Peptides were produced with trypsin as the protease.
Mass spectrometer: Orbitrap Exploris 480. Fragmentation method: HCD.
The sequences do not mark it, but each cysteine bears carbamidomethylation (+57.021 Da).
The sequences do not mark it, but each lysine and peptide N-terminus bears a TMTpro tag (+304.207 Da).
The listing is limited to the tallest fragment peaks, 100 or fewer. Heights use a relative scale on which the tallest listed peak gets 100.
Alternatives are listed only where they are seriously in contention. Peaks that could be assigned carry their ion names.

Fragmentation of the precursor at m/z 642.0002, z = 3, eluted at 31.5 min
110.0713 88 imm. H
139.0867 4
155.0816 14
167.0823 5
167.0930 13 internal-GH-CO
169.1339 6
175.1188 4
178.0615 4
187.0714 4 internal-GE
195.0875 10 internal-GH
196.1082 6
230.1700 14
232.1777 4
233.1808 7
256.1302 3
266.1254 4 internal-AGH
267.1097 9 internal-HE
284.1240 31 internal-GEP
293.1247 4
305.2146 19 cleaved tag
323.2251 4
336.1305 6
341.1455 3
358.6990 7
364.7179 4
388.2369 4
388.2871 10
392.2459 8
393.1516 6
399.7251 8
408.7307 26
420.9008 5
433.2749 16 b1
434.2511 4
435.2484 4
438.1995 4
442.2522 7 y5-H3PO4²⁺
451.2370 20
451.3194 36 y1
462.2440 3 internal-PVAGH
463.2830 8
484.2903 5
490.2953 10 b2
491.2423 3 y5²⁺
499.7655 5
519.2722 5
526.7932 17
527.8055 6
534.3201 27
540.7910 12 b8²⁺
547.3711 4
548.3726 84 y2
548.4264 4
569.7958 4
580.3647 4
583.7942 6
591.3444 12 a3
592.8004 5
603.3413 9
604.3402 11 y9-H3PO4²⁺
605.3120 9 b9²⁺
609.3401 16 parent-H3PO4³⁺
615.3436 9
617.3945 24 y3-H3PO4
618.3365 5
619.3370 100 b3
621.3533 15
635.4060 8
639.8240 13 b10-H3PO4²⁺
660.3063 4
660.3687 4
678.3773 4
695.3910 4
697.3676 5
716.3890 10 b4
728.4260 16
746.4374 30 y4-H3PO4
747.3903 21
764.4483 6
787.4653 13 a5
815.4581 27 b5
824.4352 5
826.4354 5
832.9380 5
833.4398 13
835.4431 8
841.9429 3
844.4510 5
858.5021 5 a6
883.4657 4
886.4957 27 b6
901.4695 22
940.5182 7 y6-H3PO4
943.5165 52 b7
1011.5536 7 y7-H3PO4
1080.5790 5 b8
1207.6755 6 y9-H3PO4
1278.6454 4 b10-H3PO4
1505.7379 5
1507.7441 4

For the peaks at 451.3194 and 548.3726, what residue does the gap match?
It works out to 97.0532, which fits proline (P) (residue mass 97.0528).

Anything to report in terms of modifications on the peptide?
Yes. To be listed: phosphorylation on S10.

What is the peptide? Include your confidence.
QGEPVAGHES(ph)PK
Match confidence: confident
Runners-up: n/a

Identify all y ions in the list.
y1, y2 and y5.

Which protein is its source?
Protein transport protein Sec31A (SEC31A, O94979), residues 790 to 801.

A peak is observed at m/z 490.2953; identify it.
Ion b2 is the peak at m/z 490.2953: the first 2 residues (QG), charge 1+.